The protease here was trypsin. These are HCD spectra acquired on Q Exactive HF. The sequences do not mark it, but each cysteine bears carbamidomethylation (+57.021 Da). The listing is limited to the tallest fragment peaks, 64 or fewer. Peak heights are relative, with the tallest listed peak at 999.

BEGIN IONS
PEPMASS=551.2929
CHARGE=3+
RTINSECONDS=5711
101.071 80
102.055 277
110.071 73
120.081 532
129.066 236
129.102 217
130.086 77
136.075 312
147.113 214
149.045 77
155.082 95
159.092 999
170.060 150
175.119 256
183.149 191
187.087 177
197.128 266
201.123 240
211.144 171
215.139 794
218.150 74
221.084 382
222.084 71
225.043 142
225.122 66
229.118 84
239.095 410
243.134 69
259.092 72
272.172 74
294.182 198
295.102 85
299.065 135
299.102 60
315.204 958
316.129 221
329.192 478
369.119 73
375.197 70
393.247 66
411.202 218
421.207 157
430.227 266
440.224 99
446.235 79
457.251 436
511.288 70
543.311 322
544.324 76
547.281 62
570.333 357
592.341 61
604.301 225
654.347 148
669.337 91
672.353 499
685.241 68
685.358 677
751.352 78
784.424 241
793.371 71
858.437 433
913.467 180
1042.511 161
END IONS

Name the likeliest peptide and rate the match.
1. AGAPLTVEEVDLQGPR | 99%

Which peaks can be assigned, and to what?
101.07 is a2 | 102.06 is imm(E) | 129.07 is b2 | 175.12 is y1 | 272.17 is y2 | 329.19 is y3 | 440.22 is y4-NH3 | 457.25 is y4 | 511.29 is b6 | 570.33 is y5 | 592.34 is b7-H2O | 685.36 is y6 | 784.42 is y7 | 913.47 is y8 | 1042.51 is y9
Another precursor seems to contribute: ELWEIDPAK/2 at m/z 550.78, with 147.11 is y1 | 218.15 is y2 | 243.13 is b2 | 315.20 is y3 | 430.23 is y4 | 543.31 is y5 | 672.35 is y6 | 858.44 is y7